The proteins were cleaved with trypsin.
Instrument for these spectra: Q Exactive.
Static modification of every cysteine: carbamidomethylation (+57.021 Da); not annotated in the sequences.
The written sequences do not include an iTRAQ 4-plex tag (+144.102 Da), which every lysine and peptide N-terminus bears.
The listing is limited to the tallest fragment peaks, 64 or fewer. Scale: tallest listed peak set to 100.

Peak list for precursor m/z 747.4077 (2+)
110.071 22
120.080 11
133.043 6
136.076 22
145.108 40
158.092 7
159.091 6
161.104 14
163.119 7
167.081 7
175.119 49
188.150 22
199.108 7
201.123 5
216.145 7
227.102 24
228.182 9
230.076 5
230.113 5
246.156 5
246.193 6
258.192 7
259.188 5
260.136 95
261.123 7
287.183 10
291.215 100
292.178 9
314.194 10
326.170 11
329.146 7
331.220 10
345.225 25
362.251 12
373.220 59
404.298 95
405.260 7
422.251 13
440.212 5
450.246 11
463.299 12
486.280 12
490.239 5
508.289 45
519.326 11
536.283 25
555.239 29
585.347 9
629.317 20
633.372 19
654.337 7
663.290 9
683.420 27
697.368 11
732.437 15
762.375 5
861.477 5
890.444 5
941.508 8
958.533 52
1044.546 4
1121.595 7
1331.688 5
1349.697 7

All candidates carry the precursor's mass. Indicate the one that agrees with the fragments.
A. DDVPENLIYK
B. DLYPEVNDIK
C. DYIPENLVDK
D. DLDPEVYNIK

B

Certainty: near certain, 99%
Fragment matches: {"291.22": "y1 +K", "404.30": "y2 +I", "519.33": "y3 +D", "633.37": "y4 +N", "732.44": "y5 +V", "861.48": "y6 +E", "958.53": "y7 +P", "1121.60": "y8 +Y", "260.14": "b1 +D", "373.22": "b2 +L", "536.28": "b3 +Y", "762.38": "b5 +PE", "941.51": "y7-NH3", "345.23": "a2", "508.29": "a3", "199.11": "int(PE-CO)", "227.10": "int(PE)", "230.08": "int(ND)", "261.12": "int(YP)", "326.17": "int(PEV)", "329.15": "int(VND)", "440.21": "int(PEVN)", "555.24": "int(PEVND)", "136.08": "immonium Y", "145.11": "tag ion"}